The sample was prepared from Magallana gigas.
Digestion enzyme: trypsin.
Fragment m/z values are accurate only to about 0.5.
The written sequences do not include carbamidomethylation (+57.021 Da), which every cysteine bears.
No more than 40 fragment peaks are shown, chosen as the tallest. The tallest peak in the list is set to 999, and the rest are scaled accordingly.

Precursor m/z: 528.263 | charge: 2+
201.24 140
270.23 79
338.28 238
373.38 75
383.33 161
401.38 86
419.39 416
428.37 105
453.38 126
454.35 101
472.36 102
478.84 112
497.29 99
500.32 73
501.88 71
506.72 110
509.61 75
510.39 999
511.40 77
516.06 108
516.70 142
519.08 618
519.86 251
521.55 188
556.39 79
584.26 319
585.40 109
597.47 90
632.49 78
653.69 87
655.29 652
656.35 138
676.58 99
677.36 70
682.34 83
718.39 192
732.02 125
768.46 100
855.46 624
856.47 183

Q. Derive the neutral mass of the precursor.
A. 1054.511 Da, the result of (m/z minus 1.00728) times 2.

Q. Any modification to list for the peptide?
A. None.

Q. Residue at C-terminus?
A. Arginine, i.e. R.

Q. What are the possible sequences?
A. VTSIAMDYR
Estimated confidence: confident

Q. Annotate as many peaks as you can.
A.
m/z 201.24: b2+
m/z 270.23: b3-H2O+
m/z 338.28: y2+
m/z 373.38: a4+
m/z 383.33: b4-H2O+
m/z 401.38: b4+
m/z 419.39: y7-H2O++
m/z 428.37: y7++
m/z 453.38: y3+
m/z 472.36: b5+
m/z 478.84: y8++
m/z 519.08: precursor-H2O++
m/z 584.26: y4+
m/z 655.29: y5+
m/z 656.35: y5+ iso1
m/z 718.39: b7+
m/z 768.46: y6+
m/z 855.46: y7+
m/z 856.47: y7+ iso1